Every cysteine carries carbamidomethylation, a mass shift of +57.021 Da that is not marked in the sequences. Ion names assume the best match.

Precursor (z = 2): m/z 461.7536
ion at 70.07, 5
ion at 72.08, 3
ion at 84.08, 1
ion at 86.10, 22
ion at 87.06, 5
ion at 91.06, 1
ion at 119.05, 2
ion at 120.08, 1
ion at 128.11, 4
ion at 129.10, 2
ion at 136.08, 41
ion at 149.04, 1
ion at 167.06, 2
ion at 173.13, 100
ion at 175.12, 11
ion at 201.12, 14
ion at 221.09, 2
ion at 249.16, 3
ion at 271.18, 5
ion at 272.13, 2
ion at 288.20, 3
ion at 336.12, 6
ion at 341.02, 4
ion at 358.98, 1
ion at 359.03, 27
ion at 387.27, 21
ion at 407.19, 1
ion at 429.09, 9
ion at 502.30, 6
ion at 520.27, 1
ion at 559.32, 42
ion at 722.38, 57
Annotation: 175.12 [y1 +R], 288.20 [y2 +L], 387.27 [y3 +V], 502.30 [y4 +D], 559.32 [y5 +G], 722.38 [y6 +Y], 201.12 [b2 +SL], 271.18 [y2-NH3], 173.13 [a2], 221.09 [internal-YG], 272.13 [internal-GDV], 336.12 [internal-YGD], 72.08 [imm. V], 86.10 [imm. L/I], 136.08 [imm. Y]
Ranking: {"SLYGDVLR": "firm"}
Modifications: none
Monoisotopic mass: 921.4920 Da
Error: +0.7 ppm
Intensity explained: 83%
Bonds covered: 6 of 7
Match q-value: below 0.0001
Order not fixed by the main ion series: S1-L2

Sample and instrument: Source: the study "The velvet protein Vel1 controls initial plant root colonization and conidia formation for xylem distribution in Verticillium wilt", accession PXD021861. organism=Verticillium dahliae JR2. The sample: strain: JR2; material: mycelium; medium: potato dextrose medium; time: 72 h growth; extract: GFP-Trap affinity pull-down. Protein digestion was performed with trypsin. The instrument in this experiment was Q Exactive HF. Peaks come from MaxQuant's processed lists, in which most multiply charged fragments are given as 1+.